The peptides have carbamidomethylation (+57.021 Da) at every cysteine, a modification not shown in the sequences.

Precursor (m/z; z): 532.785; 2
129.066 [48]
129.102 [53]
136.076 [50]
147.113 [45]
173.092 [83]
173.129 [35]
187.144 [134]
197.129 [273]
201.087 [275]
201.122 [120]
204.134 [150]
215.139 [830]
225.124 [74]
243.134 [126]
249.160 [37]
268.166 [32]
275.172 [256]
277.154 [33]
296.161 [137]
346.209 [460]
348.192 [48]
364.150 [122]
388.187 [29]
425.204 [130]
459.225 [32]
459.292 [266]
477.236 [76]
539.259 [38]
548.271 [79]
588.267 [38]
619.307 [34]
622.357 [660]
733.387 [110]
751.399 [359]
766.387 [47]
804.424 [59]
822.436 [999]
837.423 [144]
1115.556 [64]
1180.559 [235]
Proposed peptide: EIAEYIAAGK
Probability correct: 0.99
Lower-ranked matches: none
Calculated mass: 1063.5550 Da
Matched intensity: 81%
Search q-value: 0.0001
Precursor neutral mass: 1063.555 Da
Residues whose order the peaks leave open: E1-I2
Annotated peaks: 129.066 = int. AG; 129.102 = y1-H2O; 136.076 = imm(Y); 147.113 = y1; 173.092 = int. AE-CO; 201.087 = int. AE; 204.134 = y2; 215.139 = a2; 225.124 = b2-H2O; 243.134 = b2; 249.160 = int. YI-CO; 275.172 = y3; 277.154 = int. YI; 296.161 = b3-H2O; 346.209 = y4; 348.192 = int. YIA; 364.150 = int. AEY; 425.204 = b4-H2O; 459.292 = y5; 477.236 = int. IAEY; 588.267 = b5-H2O; 622.357 = y6; 733.387 = y7-H2O; 751.399 = y7; 804.424 = y8-H2O; 822.436 = y8

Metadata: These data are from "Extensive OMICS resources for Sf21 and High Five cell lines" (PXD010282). Species listed for the study: Spodoptera frugiperda and Trichoplusia ni. Sample conditions: strain: High Five; material: cells; extract: tryptic peptides, high pH reversed-phase prefractionated; method: MaxQuant Andromeda peak list, HCD FTMS. The proteins underwent trypsin digestion. Note that fragments of known charge are reported as if singly charged.